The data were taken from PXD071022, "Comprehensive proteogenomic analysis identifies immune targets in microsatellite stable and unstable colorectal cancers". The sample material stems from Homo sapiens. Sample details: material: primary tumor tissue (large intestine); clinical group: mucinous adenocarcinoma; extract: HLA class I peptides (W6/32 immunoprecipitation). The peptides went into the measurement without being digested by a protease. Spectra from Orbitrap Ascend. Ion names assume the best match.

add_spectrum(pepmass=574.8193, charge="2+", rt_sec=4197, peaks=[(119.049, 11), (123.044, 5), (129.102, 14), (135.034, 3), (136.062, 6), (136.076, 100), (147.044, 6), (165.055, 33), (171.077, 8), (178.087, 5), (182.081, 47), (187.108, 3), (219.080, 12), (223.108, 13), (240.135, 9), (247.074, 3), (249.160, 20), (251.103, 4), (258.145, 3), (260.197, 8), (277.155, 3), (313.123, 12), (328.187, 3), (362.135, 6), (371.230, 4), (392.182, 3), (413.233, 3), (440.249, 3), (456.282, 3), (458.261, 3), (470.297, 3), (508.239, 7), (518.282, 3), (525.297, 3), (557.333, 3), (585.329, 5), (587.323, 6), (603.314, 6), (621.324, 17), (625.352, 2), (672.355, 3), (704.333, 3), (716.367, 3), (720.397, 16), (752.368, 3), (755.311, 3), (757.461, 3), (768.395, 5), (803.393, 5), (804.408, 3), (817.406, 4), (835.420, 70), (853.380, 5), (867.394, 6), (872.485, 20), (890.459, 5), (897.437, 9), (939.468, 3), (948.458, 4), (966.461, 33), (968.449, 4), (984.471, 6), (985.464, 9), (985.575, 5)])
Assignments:
- y2 +KL, 260.197
- y6, 757.461
- y7 +D, 872.485
- y8 +L, 985.575
- b2 +YL, 277.155
- b3 +D, 392.182
- y3-17, 371.230
- a2, 249.160
- Y immonium, 136.076
Peptide call: YLDQQLQKL (confidence 98%)
Modifications: none; Molecular formula: C52H85N13O16; Calculated mass: 1147.6237 Da; Error: +0.3 ppm; Share of listed intensity explained: 26%; Backbone bonds with an ion: 4 of 8; Source protein: Kinesin-like protein KIF13B (KIF13B, Q9NQT8); Position in protein: 1105-1113; Species: Homo sapiens; Precursor neutral mass: 1147.624 Da; Order not shown by the fragments: Q4-Q7, K8-L9
Likely interfering peptide: YSEKIVDMY, charge 2, m/z 574.27; its peaks: y1 182.081, b2 251.103, y2 313.123, b4 508.239, b5 621.324, b6 720.397, y6 768.395, b7 835.420, y7 897.437, b8 966.461, y8 984.471